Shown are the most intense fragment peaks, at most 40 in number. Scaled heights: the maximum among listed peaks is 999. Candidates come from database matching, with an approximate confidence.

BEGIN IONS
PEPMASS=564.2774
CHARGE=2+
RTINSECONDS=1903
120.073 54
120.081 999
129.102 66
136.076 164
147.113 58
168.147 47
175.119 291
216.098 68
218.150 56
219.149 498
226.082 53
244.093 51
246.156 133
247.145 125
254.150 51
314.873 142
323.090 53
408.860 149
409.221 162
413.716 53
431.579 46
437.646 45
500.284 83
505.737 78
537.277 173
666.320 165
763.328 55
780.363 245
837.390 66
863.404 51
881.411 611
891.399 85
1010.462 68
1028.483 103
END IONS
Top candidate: VFTNEQYAR
Posterior probability: 99%
Lower-ranked matches: none
Modifications: none
Chemical formula: C50H74N14O16
Intensity explained: 78%
Backbone bonds with an ion: 8 of 8
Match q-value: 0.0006
Protein match: Uncharacterized protein (PTSG_00811, F2TXJ6)
Protein's organism: Salpingoeca rosetta
Measured neutral mass: 1126.540 Da
Residues whose order the peaks leave open: none
Interpreted peaks:
- y1, 175.119
- y2, 246.156
- y3, 409.221
- y4, 537.277
- y5, 666.320
- y6, 780.363
- y7, 881.411
- y8, 1028.483
- b2, 247.145
- y7-H2O, 863.404
- y8-H2O, 1010.462
- y8-H2O++, 505.737
- a2, 219.149
- int(TN), 216.098
- int(NE-H2O), 226.082
- int(NE), 244.093
- F immonium, 120.081
- Y immonium, 136.076

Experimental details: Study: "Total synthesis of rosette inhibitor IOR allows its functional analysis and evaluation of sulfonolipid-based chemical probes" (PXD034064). Digested with trypsin.